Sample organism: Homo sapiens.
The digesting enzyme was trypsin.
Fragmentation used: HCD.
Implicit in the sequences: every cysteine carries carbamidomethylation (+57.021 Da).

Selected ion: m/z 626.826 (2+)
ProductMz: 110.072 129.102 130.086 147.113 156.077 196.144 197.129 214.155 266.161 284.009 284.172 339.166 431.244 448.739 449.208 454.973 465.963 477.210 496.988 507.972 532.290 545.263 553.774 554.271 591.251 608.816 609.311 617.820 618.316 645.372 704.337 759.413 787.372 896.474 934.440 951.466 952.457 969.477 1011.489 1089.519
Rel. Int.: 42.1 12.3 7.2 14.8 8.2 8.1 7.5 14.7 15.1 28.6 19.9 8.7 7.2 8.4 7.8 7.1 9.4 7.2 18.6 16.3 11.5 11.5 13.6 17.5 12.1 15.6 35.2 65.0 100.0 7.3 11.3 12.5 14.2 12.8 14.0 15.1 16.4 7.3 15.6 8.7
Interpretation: QLDHNLTFHK
Est. probability: 0.99
Modified residues: none; Formula: C56H85N17O16; Explained intensity: 72%; From protein: NADPH oxidase 1 (NOX1, Q9Y5S8); Organism: Homo sapiens; Order not fixed by the main ion series: Q1-L2
Identified fragments: 147.113 y1, 284.172 y2, 431.244 y3, 532.290 y4, 645.372 y5, 759.413 y6, 896.474 y7, 448.739 y7²⁺, 1011.489 y8, 969.477 b8, 553.774 b9²⁺, 129.102 y1-H2O, 130.086 y1-NH3, 266.161 y2-H2O, 339.166 b3-H2O, 477.210 b4-NH3, 591.251 b5-NH3, 704.337 b6-NH3, 951.466 b8-H2O, 952.457 b8-NH3, 1089.519 b9-NH3, 545.263 b9-NH3²⁺, 214.155 a2, 617.820 parent-H2O²⁺, 618.316 parent-NH3²⁺, 110.072 Imm-H, 554.271 b9²⁺+i